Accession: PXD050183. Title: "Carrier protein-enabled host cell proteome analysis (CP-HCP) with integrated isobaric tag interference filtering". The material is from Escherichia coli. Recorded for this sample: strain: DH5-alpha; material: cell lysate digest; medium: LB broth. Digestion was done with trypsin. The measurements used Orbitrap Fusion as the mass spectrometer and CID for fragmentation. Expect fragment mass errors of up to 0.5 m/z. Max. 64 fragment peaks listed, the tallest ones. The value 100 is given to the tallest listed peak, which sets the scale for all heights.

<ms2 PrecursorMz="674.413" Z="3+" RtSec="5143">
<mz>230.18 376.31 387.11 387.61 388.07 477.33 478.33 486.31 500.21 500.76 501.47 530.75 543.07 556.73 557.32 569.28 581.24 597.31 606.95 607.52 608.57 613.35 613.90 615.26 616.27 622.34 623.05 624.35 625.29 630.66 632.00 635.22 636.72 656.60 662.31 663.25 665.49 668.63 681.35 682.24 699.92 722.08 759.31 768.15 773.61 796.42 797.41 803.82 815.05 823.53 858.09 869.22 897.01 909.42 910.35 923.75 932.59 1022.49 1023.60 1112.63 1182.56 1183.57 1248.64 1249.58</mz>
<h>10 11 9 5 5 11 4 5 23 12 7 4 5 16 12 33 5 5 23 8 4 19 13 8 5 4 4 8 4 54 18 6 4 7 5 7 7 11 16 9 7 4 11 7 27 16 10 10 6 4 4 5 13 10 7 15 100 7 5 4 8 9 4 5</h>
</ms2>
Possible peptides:
* (tmt)-WK(tmt)PEILDGFTK(tmt) [99%]
Modified residues: a TMT 6/10/11-plex tag on the N-terminus, a TMT 6/10/11-plex tag on K2 and a TMT 6/10/11-plex tag on K11
Elemental formula: C88[13C]12H156N17[15N]3O23
Theoretical neutral mass: 2020.1966 Da
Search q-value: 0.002
Organism: Escherichia coli
Precursor neutral mass: 2020.217 Da
Order taken from the database: P3-E4
Fragment matches: 773.61: b2, 500.21: b4(2+), 613.35: b6(2+), 556.73: b5(2+), 681.35: y4, 796.42: y5, 668.63: prec-H2O(3+), 477.33: y2, 376.31: y1, 803.82: y10(2+), 909.42: y6, 797.41: y5 isotope, 387.11: b2(2+), 682.24: y4 isotope, 624.35: y3, 1022.49: y7, 910.35: y6 isotope, 1023.60: y7 isotope, 478.33: y2 isotope, 1248.64: y9, 1112.63: b5, 625.29: y3 isotope, 823.53: b10(2+)